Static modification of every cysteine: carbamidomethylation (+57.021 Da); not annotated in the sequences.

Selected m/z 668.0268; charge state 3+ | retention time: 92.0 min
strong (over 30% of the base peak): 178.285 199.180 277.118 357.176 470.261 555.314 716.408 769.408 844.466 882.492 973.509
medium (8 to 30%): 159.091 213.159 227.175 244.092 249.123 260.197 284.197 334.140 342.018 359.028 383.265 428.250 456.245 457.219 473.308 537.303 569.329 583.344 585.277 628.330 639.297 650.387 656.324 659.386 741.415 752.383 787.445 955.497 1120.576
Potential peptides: {"IINELEGIFEGAGWNVIK": "very high"}
Matched intensity: 74% | Cleavages seen: 12 of 17 | Species: Escherichia coli | Observed mass: 2001.059 Da | Stretches of unproven order: N3-E4, E6-G7, N15-V16, I17-K18
Annotated peaks:
* 844.466 = y8
* 716.408 = y6
* 769.408 = b7
* 277.118 = internal-FE
* 973.509 = y9
* 470.261 = b4
* 357.176 = internal-INE
* 882.492 = b8
* 199.180 = a2
* 249.123 = internal-FE-CO
* 1120.576 = y10
* 473.308 = y4
* 260.197 = y2
* 787.445 = y7
* 752.383 = b7-NH3
* 227.175 = b2
* 244.092 = internal-NE
* 334.140 = internal-FEG
* 659.386 = y5
* 955.497 = y9-H2O
* 457.219 = internal-GWNV
* 741.415 = a7
* 213.159 = internal-VI
* 159.091 = immonium W
* 583.344 = b5

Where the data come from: Organism of origin: Escherichia coli. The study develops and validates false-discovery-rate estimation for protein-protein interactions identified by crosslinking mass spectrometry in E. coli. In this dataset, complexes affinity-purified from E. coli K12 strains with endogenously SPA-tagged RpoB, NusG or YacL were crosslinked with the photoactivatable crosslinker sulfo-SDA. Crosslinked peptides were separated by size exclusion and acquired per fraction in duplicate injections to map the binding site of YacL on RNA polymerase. Conditions of this sample: run type: fraction series; strain: K12; material: affinity pull-down eluate from cell lysate; genotype: SPA-tagged yacL; treatment: anti-FLAG pull-down, bait YacL; extract: sulfo-SDA crosslinked tryptic peptides, peptide size exclusion fraction; fraction: SEC fraction 09. Protease for the digest: trypsin. Mass spectrometer used: Orbitrap Fusion Lumos.